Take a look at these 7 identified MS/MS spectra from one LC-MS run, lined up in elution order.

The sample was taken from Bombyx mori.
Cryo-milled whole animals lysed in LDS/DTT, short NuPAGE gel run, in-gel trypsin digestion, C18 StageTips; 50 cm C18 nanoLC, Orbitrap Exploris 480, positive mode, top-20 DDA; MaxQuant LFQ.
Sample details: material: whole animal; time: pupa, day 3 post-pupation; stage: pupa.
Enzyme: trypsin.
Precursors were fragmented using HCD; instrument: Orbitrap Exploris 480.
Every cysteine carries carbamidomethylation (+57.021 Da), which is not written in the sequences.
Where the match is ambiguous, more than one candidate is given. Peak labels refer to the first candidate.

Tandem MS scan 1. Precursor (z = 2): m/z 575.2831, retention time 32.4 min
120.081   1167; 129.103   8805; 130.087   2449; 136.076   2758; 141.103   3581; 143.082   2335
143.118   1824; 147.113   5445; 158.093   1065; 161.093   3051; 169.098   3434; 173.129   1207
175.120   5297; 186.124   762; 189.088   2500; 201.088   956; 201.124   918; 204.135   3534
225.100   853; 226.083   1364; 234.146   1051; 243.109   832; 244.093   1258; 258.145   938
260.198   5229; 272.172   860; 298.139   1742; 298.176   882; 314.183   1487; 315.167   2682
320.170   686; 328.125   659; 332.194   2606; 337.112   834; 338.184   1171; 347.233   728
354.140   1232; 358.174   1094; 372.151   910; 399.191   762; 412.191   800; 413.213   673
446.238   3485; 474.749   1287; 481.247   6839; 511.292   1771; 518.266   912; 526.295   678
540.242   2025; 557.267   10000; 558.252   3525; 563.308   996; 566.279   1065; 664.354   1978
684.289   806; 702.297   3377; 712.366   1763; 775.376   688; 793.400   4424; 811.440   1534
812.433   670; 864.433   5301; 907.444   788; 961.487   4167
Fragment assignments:
129.103,y1-H2O
130.087,y1-NH3
147.113,y1
161.093,a2
189.088,b2
258.145,a3
260.198,y2
298.139,int(PAE)
399.191,int(TPAE)
481.247,y9++
563.308,y5
566.279,parent-H2O++
664.354,y6
793.400,y7
864.433,y8
961.487,y9
Interpretation: STPAETSTDIK - highly likely, 90%
Formula: C47H80N12O21 | Bonds covered: 7 of 10 | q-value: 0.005 | Neutral mass: 1148.552 Da

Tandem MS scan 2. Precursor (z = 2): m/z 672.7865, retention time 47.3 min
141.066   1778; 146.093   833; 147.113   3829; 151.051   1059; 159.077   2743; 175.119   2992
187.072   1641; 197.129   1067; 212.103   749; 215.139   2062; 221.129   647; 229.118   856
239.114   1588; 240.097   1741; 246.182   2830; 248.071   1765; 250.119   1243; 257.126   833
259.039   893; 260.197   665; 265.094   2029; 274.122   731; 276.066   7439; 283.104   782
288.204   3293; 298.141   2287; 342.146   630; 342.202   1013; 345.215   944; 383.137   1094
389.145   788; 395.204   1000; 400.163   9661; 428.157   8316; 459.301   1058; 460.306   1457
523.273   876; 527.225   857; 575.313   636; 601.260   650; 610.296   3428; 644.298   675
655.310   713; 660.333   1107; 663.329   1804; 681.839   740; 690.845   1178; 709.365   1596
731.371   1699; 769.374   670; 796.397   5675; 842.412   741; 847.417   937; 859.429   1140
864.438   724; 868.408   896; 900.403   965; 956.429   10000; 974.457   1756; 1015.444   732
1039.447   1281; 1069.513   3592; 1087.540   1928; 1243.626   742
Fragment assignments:
175.119,y1
248.071,a2
276.066,b2
395.204,y3
610.296,y5
709.365,y6
796.397,y7
956.429,y8
1069.513,y9
Interpretation: DCICSVSQGYR - almost certain, 99%
Formula: C53H85N17O20S2 | Bonds covered: 7 of 10 | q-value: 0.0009 | Taxon: Bombyx mori | Neutral mass: 1343.558 Da

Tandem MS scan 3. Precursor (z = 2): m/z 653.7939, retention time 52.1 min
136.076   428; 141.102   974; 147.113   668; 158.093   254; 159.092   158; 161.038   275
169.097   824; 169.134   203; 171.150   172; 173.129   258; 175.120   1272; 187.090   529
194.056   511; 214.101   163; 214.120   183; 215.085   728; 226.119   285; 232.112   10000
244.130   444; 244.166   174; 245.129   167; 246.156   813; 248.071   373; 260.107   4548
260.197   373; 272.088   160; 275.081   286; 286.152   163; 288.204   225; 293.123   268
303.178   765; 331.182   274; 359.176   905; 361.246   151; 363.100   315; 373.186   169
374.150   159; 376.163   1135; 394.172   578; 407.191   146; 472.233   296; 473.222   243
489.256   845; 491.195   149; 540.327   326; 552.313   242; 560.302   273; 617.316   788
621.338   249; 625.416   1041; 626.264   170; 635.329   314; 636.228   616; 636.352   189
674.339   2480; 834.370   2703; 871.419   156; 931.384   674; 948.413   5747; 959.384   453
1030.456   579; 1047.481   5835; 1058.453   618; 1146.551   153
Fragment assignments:
158.093,y1-NH3
159.092,imm(W)
175.120,y1
214.120,int(VN)
232.112,a2
246.156,y2
260.107,b2
275.081,int(NC)
286.152,y3-NH3
303.178,y3
331.182,a3
359.176,b3
374.150,int(VNC)
472.233,y4-NH3
473.222,b4
489.256,y4
617.316,y6
674.339,y7
834.370,y8
931.384,y9-NH3
948.413,y9
1030.456,y10-NH3
1047.481,y10
1146.551,y11
Interpretation: CVVNCGGAWGAR - almost certain, 99%
Formula: C53H83N19O16S2 | Bonds covered: 10 of 11 | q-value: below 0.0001 | Taxon: Bombyx mori | Neutral mass: 1305.573 Da

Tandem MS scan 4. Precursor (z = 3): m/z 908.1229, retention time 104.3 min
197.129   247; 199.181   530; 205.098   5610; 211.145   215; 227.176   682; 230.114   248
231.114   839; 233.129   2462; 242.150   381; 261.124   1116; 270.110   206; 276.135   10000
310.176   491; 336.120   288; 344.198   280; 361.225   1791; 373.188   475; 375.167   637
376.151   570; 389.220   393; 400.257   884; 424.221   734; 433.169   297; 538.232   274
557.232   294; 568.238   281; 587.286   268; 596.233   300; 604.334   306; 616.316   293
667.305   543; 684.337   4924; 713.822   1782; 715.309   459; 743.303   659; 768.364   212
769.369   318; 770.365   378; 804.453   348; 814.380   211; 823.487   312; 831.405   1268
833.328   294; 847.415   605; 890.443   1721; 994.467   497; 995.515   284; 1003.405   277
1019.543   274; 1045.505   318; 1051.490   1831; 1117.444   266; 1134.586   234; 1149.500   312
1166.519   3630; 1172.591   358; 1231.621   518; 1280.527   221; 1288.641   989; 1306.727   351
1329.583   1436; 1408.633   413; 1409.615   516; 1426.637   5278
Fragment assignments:
199.181,a2
227.176,b2
604.334,y5
616.316,y11++
804.453,y7
831.405,y15-H2O++
1019.543,y9
1134.586,y10
1172.591,b10
1231.621,y11
1288.641,y12
Interpretation: IILPETDNFEYVGPDSQTVENTIK - highly likely, 90%
Formula: C121H188N28O43 | Bonds covered: 8 of 23 | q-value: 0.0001 | Taxon: Bombyx mori | Neutral mass: 2721.347 Da

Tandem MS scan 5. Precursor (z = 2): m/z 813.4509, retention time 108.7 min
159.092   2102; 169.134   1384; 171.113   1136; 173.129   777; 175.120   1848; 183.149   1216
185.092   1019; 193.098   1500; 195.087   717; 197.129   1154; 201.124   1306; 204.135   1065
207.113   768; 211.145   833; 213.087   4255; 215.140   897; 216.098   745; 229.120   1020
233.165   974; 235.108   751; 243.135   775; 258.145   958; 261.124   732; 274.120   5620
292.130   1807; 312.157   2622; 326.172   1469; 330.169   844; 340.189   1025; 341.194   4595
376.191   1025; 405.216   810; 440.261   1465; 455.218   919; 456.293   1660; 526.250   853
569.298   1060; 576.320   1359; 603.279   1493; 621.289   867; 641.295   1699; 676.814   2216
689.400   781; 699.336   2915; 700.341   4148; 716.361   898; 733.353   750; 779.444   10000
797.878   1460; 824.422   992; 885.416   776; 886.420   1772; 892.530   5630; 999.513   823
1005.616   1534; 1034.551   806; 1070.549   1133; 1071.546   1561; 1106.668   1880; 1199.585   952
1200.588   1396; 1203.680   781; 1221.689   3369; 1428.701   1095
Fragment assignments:
183.149,int(LP-CO)
195.087,int(HG)
197.129,int(TI-H2O)
201.124,int(LD-CO)
204.135,y2
207.113,int(SF-CO)
211.145,int(LP)
215.140,int(TI)
229.120,int(LD)
235.108,int(SF)
243.135,int(LE)
274.120,b3-H2O
292.130,b3
312.157,int(LDT-H2O)
330.169,int(LDT)
340.189,int(PLE)
341.194,y3
376.191,int(FLD)
405.216,b4
440.261,y4
576.320,int(PLEVH)
603.279,b6-H2O
621.289,b6
716.361,b7-H2O
779.444,y7
892.530,y8
1005.616,y9
1106.668,y10
1203.680,y11-H2O
1221.689,y11
Interpretation: GSFLDTILPLEVHGK - almost certain, 99%
Formula: C75H120N18O22 | Bonds covered: 9 of 14 | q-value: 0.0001 | Taxon: Bombyx mori | Neutral mass: 1624.887 Da

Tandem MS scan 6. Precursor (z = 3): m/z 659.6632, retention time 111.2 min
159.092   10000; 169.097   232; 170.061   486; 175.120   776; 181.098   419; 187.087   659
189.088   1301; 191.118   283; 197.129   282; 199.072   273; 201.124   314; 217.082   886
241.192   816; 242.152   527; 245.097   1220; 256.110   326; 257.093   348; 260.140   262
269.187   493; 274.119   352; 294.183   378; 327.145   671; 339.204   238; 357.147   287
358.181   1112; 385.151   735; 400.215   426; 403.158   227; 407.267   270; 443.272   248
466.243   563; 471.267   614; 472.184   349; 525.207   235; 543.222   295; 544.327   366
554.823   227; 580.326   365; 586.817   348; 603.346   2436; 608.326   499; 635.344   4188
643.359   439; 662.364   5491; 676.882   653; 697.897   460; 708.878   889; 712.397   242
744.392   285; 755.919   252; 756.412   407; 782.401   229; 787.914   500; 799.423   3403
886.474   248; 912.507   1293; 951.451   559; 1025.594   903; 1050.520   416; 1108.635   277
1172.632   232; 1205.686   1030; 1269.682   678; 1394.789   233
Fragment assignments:
159.092,imm(W)
175.120,y1
189.088,a2
197.129,int(PV)
199.072,b2-H2O
217.082,b2
245.097,int(PM(ox))
256.110,int(WS-H2O)
274.119,int(WS)
358.181,int(PM(ox)L)
385.151,b3-H2O
400.215,y7++
403.158,b3
466.243,y4
471.267,int(PM(ox)LL)
472.184,b4-H2O
543.222,b5-H2O
586.817,y10++
603.346,y11-CH4SO++
608.326,int(PM(ox)LLH)
635.344,y11++
662.364,y6
676.882,y12-CH4SO++
708.878,y12++
712.397,y13-CH4SO++
744.392,y13++
755.919,y14-CH4SO++
782.401,y7-NH3
787.914,y14++
799.423,y7
912.507,y8
1025.594,y9
1108.635,y10-CH4SO
1172.632,y10
1205.686,y11-CH4SO
1269.682,y11
Interpretation: DTWSAFPM(ox)LLHPVSFGR - almost certain, 99%
Formula: C92H133N23O24S | Bonds covered: 12 of 16 | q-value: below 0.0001 | Taxon: Bombyx mori | Neutral mass: 1975.968 Da

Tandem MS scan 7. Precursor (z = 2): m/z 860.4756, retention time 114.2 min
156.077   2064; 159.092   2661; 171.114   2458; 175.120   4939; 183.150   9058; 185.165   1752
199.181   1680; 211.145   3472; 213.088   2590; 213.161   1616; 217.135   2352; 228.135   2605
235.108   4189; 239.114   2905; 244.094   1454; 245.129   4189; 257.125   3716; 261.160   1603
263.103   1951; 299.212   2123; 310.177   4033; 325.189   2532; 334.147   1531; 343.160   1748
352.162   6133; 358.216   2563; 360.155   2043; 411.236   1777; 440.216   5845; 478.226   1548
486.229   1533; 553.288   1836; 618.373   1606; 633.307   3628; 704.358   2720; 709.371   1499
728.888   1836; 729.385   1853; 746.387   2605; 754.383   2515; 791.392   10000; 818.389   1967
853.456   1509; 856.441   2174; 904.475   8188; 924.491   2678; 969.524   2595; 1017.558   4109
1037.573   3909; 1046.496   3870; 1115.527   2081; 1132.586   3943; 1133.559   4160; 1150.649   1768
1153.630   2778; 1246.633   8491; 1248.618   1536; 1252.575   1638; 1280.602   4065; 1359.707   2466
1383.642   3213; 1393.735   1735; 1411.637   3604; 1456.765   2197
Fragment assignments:
171.114,b2
228.135,b3
478.226,y4
754.383,y6
853.456,y7
924.491,y8
1037.573,y9
1150.649,y10
1393.735,y12
Interpretation: IGGVNEILAVYLMAEK - highly likely, 90%
Formula: C78H130N18O23S | Bonds covered: 9 of 15 | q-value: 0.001 | Taxon: Bombyx mori | Neutral mass: 1718.937 Da